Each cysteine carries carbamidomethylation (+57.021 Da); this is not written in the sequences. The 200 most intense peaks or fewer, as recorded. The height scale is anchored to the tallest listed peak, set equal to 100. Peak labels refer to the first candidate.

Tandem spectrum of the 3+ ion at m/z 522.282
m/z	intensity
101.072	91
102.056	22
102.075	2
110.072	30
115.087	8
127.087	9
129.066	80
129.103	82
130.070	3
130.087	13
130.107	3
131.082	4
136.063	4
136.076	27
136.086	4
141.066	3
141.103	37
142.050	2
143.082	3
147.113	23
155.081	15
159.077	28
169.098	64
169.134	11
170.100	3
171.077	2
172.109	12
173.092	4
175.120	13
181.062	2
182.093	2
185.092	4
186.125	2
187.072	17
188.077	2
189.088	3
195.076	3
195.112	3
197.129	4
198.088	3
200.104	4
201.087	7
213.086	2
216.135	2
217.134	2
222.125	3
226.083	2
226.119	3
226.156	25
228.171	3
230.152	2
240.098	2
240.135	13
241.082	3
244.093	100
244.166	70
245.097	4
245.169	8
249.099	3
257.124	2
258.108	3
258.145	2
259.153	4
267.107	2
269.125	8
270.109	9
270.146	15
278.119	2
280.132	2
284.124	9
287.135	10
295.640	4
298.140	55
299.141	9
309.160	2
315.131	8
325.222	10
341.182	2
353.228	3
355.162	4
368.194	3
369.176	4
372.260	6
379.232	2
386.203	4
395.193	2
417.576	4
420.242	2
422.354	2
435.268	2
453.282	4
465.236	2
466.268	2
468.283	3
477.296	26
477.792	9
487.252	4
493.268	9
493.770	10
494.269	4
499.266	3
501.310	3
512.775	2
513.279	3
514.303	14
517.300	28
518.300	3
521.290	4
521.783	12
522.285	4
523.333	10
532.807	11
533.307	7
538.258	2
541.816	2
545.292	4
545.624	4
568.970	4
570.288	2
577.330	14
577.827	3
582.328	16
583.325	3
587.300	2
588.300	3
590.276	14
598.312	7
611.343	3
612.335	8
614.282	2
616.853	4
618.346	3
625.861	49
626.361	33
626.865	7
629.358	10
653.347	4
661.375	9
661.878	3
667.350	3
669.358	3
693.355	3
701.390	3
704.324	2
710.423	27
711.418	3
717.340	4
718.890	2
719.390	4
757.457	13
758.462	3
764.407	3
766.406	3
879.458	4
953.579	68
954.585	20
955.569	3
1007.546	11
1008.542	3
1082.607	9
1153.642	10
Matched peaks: 147.11 y1 +K, 244.17 y2 +P, 372.26 y3 +K, 501.31 y4 +E, 629.36 y5 +Q, 757.46 y6 +K, 379.23 y6^2, 953.58 y8 +PV, 477.30 y8^2, 1082.61 y9 +E, 541.82 y9^2, 1153.64 y10 +A, 577.33 y10^2, 625.86 y11^2 +P, 661.38 y12^2 +A, 718.89 y13^2 +D, 129.07 b2 +GA, 244.09 b3 +D, 315.13 b4 +A, 129.10 y1-18, 130.09 y1-17, 226.16 y2-18, 611.34 y5-18, 612.34 y5-17, 468.28 y8-18^2, 532.81 y9-18^2, 616.85 y11-18^2, 226.08 b3-18, 101.07 a2, 287.14 a4, 522.29 prec^3, 141.10 internal AP-28, 159.08 internal AD-28, 169.10 internal AP, 169.13 internal PV-28, 173.09 internal AE-28, 187.07 internal AD, 197.13 internal PV, 201.09 internal AE, 228.17 internal VK, 230.15 internal EK-28, 240.10 internal QE-18, 240.14 internal APA, 258.11 internal QE, 258.15 internal EK, 280.13 internal PAE-18, 284.12 internal DAP, 298.14 internal PAE, 325.22 internal PVK, 355.16 internal ADAP, 368.19 internal KQE-18, 369.18 internal APAE, 386.20 internal KQE, 395.19 internal PAEP, 453.28 internal PVKQ, 582.33 internal PVKQE, 710.42 internal PVKQEK, 102.06 imm. E, 102.08 a2 iso1, 130.07 b2 iso1, 130.11 y1-18 iso1, 170.10 internal AP iso1, 188.08 internal AD iso1, 245.10 b3 iso1, 245.17 y2 iso1, 299.14 internal PAE iso1, 533.31 y9-18^2 iso1, 577.83 y10^2 iso1, 626.36 y11^2 iso1, 626.87 y11^2 iso2, 661.88 y12^2 iso1, 719.39 y13^2 iso1, 758.46 y6 iso1, 954.59 y8 iso1
Peptide call: GADAPAEPVKQEKPK
Estimated probability: 99%
Other contenders: none close
Formula: C68H113N19O23; Calculated monoisotopic mass: 1563.8257 Da; Backbone bonds with an ion: 12 of 14; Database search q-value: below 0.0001; Source protein: glutamate--tRNA ligase (NCU08894, Q1K698); Location: 448-462; Measured neutral mass: 1563.824 Da

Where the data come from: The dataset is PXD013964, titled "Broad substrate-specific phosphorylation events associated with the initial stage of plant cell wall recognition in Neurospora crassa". The sample originates from Neurospora crassa. Sample conditions: strain: FGSC 2489; genotype: wild type; medium: Vogel's salts, pre-grown on 2% sucrose; treatment: D-xylose; dose: 2 mM; time: 2 minute. Digestion protease: trypsin. Instrument for these spectra: Q Exactive.